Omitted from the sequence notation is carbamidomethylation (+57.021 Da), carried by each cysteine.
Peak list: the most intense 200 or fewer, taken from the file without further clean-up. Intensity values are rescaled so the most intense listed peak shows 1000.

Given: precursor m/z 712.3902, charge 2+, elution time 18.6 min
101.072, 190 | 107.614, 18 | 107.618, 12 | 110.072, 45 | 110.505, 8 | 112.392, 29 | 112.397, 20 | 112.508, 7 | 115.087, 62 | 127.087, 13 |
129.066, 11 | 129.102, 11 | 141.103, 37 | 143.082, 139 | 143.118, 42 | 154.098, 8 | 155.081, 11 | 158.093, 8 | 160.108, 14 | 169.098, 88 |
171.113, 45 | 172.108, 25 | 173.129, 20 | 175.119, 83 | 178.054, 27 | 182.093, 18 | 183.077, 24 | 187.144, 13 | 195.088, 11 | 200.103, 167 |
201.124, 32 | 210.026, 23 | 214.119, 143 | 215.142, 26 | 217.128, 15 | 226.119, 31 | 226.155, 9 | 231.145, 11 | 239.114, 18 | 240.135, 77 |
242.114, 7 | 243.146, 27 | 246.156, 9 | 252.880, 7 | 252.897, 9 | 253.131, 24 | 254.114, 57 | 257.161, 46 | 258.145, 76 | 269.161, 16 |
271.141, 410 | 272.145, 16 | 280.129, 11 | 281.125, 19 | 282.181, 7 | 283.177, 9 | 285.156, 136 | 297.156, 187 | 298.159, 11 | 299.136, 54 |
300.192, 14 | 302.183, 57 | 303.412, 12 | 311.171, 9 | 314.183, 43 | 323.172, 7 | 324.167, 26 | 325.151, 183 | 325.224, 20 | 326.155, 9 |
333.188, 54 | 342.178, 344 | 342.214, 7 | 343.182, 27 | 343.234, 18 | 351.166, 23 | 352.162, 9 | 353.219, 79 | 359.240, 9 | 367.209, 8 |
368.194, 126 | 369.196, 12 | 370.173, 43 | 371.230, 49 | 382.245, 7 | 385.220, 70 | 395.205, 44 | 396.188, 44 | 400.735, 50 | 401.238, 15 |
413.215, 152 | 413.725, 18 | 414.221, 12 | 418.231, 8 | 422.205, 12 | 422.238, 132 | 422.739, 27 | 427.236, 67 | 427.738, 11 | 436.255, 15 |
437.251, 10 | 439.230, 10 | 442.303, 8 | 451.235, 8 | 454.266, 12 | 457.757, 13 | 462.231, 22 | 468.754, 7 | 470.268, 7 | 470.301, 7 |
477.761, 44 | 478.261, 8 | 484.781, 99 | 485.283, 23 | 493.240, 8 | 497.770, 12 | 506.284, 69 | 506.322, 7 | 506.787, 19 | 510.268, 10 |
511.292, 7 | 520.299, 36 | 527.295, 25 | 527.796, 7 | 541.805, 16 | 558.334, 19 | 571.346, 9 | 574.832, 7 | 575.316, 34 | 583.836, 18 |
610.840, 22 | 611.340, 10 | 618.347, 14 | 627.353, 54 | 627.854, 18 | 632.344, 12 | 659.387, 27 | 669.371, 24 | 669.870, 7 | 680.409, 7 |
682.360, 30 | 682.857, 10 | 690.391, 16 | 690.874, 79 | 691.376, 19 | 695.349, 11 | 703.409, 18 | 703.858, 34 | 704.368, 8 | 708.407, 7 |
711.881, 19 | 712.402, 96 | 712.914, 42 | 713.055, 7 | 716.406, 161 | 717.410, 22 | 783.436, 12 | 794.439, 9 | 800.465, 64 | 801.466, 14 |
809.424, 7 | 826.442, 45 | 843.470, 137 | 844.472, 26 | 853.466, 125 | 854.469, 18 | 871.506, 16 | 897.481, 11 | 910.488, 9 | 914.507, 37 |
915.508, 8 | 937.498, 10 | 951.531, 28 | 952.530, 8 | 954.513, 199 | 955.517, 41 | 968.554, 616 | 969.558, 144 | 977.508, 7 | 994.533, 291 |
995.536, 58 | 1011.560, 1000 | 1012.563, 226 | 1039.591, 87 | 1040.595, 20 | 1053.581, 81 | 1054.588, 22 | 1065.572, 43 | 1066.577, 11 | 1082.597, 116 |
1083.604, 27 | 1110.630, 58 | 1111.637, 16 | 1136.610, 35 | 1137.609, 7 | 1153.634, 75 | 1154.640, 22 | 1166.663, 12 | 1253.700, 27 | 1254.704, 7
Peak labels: -
Proposed peptides: no peptide assigned
Observed mass: 1422.766 Da

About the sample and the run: Taxonomy: Candidatus Nitrospira inopinata. Cells lysed in urea/thiourea, reduced with DTT, alkylated with iodoacetamide, trypsin digested, desalted on C18 ZipTips; nanoLC-MS on Q Exactive HF, Orbitrap MS 350-1550 m/z at 120,000 resolution. The digesting enzyme was trypsin. The instrument in this experiment was Q Exactive HF; ions were fragmented by HCD.